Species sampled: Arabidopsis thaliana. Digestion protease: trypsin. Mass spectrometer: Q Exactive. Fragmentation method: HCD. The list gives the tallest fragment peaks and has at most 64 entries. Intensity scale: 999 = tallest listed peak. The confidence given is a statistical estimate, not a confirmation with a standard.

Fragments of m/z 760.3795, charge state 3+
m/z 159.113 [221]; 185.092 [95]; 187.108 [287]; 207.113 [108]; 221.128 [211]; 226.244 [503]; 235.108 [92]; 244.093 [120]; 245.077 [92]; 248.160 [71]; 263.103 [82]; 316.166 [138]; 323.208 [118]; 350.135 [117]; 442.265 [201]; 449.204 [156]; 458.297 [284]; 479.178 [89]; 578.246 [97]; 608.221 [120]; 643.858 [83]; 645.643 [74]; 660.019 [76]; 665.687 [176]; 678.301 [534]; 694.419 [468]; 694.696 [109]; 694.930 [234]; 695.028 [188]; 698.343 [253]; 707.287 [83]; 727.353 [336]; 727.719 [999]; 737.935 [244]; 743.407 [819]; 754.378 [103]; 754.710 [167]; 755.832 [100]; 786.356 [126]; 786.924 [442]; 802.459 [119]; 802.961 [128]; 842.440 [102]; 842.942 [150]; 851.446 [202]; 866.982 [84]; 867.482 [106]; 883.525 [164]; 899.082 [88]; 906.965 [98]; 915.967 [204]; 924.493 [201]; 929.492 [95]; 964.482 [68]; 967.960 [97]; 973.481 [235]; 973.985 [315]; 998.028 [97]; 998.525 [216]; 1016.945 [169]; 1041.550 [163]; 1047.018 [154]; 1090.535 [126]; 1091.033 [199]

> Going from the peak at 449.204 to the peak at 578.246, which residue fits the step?
Gap of 129.042 observed, consistent with residue mass 129.043 for glutamate (E).

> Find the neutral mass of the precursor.
The m/z less the proton mass (1.00728), all multiplied by 3, is 2278.117 Da.

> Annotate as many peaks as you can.
248.160 is y2 +TK, 458.297 is y4 +PL, 883.525 is y8, 442.265 is y8^2+, 743.407 is y13^2+, 786.924 is y14^2+ +S, 851.446 is y15^2+ +E, 915.967 is y16^2+ +E, 973.481 is y17^2+ +D, 1047.018 is y18^2+ +F, 1090.535 is y19^2+ +S, 727.353 is y19^3+, 187.108 is b2 +VS, 449.204 is b4 +FD, 578.246 is b5 +E, 707.287 is b6 +E, 694.419 is y13-H3PO4^2+, 737.935 is y14-H3PO4^2+, 802.459 is y15-H3PO4^2+, 842.440 is y15-H2O^2+, 866.982 is y16-H3PO4^2+, 906.965 is y16-H2O^2+, 924.493 is y17-H3PO4^2+, 964.482 is y17-H2O^2+, 998.028 is y18-H3PO4^2+, 1041.550 is y19-H3PO4^2+, 316.166 is b3-H2O, 698.343 is b13-H3PO4^2+, 159.113 is a2, 727.719 is precursor-H3PO4^3+, 754.378 is precursor-H2O^3+, 754.710 is precursor-NH3^3+, 185.092 is int. SP, 207.113 is int. SF-CO, 235.108 is int. SF, 245.077 is int. DE, 263.103 is int. FD, 323.208 is int. PPK, 350.135 is int. SFD, 479.178 is int. SFDE, 802.961 is y15-H3PO4^2+ 13C, 842.942 is y15-H2O^2+ 13C, 867.482 is y16-H3PO4^2+ 13C, 973.985 is y17^2+ 13C, 998.525 is y18-H3PO4^2+ 13C, 1091.033 is y19^2+ 13C

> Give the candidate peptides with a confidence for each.
VSFDEESPPKLS(+79.97)PEAKPLTK - 0.99